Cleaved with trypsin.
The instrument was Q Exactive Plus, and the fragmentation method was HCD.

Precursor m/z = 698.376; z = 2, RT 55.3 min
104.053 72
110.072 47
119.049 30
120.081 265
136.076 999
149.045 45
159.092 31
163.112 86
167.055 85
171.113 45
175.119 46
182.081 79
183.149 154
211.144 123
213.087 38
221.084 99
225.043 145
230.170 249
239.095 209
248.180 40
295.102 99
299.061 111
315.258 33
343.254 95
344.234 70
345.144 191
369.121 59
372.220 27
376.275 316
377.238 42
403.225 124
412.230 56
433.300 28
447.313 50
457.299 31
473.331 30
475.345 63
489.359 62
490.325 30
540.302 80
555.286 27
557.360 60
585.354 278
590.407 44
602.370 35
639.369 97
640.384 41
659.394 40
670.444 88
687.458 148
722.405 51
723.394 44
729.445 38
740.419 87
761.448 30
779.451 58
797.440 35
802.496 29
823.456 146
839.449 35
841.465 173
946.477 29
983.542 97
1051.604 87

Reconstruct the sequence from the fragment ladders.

A precursor at m/z 698.376 with charge 2+ means a neutral mass of 1394.737 Da.

y series, reading in from the C-terminus, initial value water plus a proton (19.018):
y1 182.081: +163.063 = Y
y2 345.144: +163.063 = Y
y4 555.286: +210.142 = possibly L/I + P
Subtracting the last y ion from MH+: 840.46 = an unread stretch

b series, read from the N-terminus, beginning at a proton (1.007):
b1 377.238: +376.231 = F with the terminal +229.16
b2 540.302: +163.064 = Y
b3 639.369: +99.067 = V
b4 740.419: +101.050 = T
b5 841.465: +101.046 = T
b7 1051.604: +210.139 = possibly L/I + P
Spacing between the final b ion and MH+ minus water: 326.13 = a mass that would fit Y + Y

Sequence with mass gaps: (tmt)-FYVTT[gap 210.139]YY.

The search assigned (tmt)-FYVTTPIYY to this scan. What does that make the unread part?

210.139 = PI (calculated 210.137)
Calculated mass 1394.732 Da; observed 1394.737 Da.

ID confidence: confident
Matched peaks: 182.08 = y1, 345.14 = y2, 555.29 = y4, 377.24 = b1, 540.30 = b2, 639.37 = b3, 740.42 = b4, 841.47 = b5, 1051.60 = b7, 722.41 = b4-H2O, 823.46 = b5-H2O, 120.08 = F immonium, 136.08 = Y immonium, 230.17 = tag ion